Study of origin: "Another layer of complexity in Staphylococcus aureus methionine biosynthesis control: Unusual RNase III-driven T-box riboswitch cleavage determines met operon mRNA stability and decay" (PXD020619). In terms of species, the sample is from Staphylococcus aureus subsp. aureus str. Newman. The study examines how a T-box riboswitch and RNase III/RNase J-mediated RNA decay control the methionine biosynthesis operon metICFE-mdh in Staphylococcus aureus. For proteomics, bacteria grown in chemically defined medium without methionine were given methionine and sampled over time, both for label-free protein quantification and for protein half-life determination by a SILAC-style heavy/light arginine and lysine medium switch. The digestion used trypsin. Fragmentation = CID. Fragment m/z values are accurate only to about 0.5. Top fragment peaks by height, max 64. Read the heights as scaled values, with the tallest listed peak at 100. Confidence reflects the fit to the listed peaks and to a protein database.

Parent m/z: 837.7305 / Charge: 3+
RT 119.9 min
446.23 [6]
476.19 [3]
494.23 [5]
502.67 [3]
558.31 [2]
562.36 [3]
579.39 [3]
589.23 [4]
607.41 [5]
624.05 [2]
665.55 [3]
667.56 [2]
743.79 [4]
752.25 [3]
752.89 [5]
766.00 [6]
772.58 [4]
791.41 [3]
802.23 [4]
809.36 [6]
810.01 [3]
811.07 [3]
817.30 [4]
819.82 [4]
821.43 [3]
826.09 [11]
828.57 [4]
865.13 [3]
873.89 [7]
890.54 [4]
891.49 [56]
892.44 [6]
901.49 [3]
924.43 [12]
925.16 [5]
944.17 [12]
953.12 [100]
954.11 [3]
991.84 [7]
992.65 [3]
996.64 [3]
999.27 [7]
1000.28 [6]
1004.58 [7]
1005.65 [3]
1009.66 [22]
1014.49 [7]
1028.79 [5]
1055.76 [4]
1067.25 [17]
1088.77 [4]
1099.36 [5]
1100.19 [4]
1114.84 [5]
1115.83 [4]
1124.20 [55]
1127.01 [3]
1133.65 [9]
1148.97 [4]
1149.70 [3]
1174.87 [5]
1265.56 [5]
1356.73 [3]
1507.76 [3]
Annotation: y7^2 = 446.23; b4 = 494.23; a5 = 579.39; b5 = 607.41; y10^2 = 624.05; y12^2 = 752.89; b14^2 = 811.07; y14^2 = 873.89; y7 = 891.49; y7+i = 892.44; y16-H2O^2 = 944.17; y16^2 = 953.12; y8 = 1004.58; y8+i = 1005.65; y17^2 = 1009.66; y18^2 = 1067.25; y19^2 = 1124.20; y9 = 1133.65; b11 = 1265.56; b13 = 1507.76
Top candidate: YTNDLGTEIEEIEIPEDHLDR(+10.01)
ID confidence: 99%
Molecular formula: C101[13C]6H165N23[15N]4O42
Precursor mass error: +0.3 ppm
Protein match: Elongation factor G (fusA, A6QEJ9)
Protein positions: 186-206
Organism: Staphylococcus aureus
Order not fixed by the main ion series: Y1-T2, G6-T7, E8-I9, P15-R21